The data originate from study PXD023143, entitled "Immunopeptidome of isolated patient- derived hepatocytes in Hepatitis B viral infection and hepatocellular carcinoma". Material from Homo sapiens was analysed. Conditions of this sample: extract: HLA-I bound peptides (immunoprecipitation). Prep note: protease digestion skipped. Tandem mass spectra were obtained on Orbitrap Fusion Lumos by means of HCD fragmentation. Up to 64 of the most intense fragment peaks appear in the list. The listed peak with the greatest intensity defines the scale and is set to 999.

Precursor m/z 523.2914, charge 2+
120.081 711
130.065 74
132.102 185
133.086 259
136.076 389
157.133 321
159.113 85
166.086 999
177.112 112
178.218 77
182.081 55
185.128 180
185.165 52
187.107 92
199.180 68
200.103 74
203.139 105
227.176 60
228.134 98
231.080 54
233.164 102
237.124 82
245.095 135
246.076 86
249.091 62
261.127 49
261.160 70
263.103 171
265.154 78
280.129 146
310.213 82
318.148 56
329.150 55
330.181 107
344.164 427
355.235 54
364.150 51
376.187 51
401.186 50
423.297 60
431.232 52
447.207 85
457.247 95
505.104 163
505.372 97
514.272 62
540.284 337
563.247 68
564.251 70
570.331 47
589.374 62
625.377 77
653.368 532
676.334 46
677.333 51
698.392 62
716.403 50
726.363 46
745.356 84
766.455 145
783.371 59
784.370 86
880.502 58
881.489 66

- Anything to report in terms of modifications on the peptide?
  Yes, it bears oxidation on M1.

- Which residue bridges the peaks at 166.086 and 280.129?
  Here the gap is 114.043, a match for asparagine (N) with its residue mass of 114.043.

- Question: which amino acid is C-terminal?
  Phenylalanine, symbol F.

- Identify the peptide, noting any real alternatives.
  M(ox)PVPVILNF, probability 99%

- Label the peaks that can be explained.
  {"120.081": "imm. F", "166.086": "y(1)", "199.180": "IL-CO internal", "227.176": "IL internal", "228.134": "LN internal", "245.095": "b(2)", "263.103": "y(2)-NH3", "280.129": "y(2)", "310.213": "PVI internal", "344.164": "b(3)", "376.187": "y(3)-NH3", "423.297": "PVIL internal", "540.284": "b(5)", "589.374": "b(6)-CH4SO", "625.377": "a(6)", "653.368": "b(6)", "766.455": "b(7)", "880.502": "b(8)"}

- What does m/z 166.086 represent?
  What appears at m/z 166.086 is y(1), namely the last residue (F), charge 1+.

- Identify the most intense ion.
  That peak, m/z 166.086, is y(1): the last residue (F), charge 1+.